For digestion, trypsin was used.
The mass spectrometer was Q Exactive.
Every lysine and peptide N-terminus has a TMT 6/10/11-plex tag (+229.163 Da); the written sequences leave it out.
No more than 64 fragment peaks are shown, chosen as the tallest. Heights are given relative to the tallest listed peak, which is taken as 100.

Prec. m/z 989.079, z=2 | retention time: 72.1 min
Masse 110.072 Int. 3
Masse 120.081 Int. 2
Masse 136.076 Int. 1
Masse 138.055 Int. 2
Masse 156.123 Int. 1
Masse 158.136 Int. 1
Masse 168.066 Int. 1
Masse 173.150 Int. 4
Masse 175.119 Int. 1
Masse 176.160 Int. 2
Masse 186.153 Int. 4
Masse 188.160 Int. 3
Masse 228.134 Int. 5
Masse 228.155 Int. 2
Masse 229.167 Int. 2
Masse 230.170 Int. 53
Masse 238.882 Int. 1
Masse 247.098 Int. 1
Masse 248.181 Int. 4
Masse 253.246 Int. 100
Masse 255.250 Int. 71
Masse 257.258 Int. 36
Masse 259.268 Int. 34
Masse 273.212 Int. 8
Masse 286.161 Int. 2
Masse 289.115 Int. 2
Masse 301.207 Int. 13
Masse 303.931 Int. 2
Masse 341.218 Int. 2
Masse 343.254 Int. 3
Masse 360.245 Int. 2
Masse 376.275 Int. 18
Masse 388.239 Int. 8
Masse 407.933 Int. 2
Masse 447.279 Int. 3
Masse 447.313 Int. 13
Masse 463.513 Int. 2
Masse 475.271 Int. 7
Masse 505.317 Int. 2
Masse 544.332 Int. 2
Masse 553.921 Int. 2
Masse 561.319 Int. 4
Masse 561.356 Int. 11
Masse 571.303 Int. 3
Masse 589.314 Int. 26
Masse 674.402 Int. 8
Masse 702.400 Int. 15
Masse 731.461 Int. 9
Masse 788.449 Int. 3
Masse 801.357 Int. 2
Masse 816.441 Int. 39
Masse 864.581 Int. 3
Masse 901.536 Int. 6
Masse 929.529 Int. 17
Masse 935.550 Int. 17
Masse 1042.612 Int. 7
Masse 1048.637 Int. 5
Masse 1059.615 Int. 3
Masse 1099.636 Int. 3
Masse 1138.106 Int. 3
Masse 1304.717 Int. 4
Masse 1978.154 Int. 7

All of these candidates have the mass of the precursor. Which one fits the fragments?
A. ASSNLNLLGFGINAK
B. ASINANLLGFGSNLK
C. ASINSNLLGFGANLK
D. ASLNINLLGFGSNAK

A, sequence ASSNLNLLGFGINAK. Looking at matched b and y ions, we get 15 for A, 3 for B, 11 for C and 5 for D.

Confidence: 99%
Peaks accounted for: 376.275 (y1); 447.313 (y2); 561.356 (y3); 731.461 (y5); 935.550 (y7); 1048.637 (y8); 301.207 (b1); 388.239 (b2); 475.271 (b3); 589.314 (b4); 702.400 (b5); 816.441 (b6); 929.529 (b7); 1042.612 (b8); 1099.636 (b9); 544.332 (y3-NH3); 571.303 (b4-H2O); 273.212 (a1); 360.245 (a2); 447.279 (a3); 561.319 (a4); 674.402 (a5); 788.449 (a6); 901.536 (a7); 289.115 (internal SSN); 341.218 (internal LNL); 120.081 (imm F); 230.170 (cleaved tag)